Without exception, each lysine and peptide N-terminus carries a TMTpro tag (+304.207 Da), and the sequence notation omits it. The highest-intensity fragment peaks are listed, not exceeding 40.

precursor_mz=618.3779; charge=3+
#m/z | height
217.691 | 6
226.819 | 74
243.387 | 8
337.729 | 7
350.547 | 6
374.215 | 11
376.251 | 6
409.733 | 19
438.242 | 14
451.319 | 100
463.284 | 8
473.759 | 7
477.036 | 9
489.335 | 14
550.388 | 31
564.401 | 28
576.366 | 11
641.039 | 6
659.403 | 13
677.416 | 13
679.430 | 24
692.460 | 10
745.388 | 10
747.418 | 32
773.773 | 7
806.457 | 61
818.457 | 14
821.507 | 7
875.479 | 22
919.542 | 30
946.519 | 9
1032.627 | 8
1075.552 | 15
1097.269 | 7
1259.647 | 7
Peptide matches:
  TGITELLEQIK | 0.99
Calculated monoisotopic mass: 1852.1167 Da
Mass error: -2.6 ppm
Share of listed intensity explained: 44%
Backbone bonds with an ion: 9 of 10
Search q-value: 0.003
Identified fragments: y1 at 451.319 | b2 at 463.284 | y2 at 564.401 | b3 at 576.366 | b4-H2O at 659.403 | b4 at 677.416 | y3 at 692.460 | b5 at 806.457 | y4 at 821.507 | b6 at 919.542 | b7 at 1032.627
Likely also present: ALEEAGAEVEVK [z=3] - b2 at 489.335 | y2 at 550.388 | y3 at 679.430 | b4 at 747.418 | b5 at 818.457 | b6 at 875.479 | b7 at 946.519 | b8 at 1075.552

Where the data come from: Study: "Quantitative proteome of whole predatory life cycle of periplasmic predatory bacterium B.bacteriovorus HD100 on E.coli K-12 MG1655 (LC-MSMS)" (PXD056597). Source species: Bdellovibrio bacteriovorus HD100. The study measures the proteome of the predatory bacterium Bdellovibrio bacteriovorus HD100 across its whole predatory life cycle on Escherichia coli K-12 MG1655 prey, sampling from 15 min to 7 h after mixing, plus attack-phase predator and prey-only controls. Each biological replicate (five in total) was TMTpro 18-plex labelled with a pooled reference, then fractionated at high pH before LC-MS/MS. The sample: strain: HD100 and K-12 MG1655; material: cell pellet; genotype: wild type; medium: Ca/HEPES buffer. Digestion enzyme: trypsin. The peptides were measured on Orbitrap Fusion Lumos.